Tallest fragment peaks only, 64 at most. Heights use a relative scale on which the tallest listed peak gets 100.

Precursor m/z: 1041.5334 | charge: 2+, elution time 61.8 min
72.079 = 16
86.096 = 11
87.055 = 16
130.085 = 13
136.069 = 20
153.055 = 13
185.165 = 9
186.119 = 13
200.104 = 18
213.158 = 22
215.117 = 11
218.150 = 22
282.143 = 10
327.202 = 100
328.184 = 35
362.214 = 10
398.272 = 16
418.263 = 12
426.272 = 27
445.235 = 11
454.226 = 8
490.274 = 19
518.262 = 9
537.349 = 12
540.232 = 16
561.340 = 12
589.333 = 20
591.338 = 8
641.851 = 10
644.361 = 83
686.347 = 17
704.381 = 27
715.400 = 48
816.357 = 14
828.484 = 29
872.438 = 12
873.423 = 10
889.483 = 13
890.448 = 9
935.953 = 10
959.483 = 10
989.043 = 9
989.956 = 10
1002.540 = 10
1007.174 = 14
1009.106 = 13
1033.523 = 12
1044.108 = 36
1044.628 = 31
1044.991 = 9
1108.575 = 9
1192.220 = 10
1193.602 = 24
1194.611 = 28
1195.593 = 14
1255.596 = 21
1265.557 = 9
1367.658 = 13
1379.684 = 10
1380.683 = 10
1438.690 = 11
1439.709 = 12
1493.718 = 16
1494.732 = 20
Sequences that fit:
- VLNVYNWSDYIAPETVAK (confidence 0.85)
Molecular formula: C97H144N22O29 | Bonds covered: 11 of 17 | Species: Pseudomonas taiwanensis
Peak assignments: V immonium 72.079 | L/I immonium 86.096 | N immonium 87.055 | y1-NH3 130.085 | a2 185.165 | b2 213.158 | y2 218.150 | b3 327.202 | y4 418.263 | b4 426.272 | a5 561.340 | b5 589.333 | y6 644.361 | b6-NH3 686.347 | y7 715.400 | y8 828.484 | b7-NH3 872.438 | y11 1193.602 | y11 iso1 1194.611 | b11 1367.658 | y12 1379.684 | y12 iso1 1380.683 | b12 1438.690 | y13 1493.718 | y13 iso1 1494.732

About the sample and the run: Sample organism: Pseudomonas taiwanensis. Experimental condition: strain: VLB120; material: cells. Digestion: trypsin. MS used: 6550 iFunnel Q-TOF LC/MS.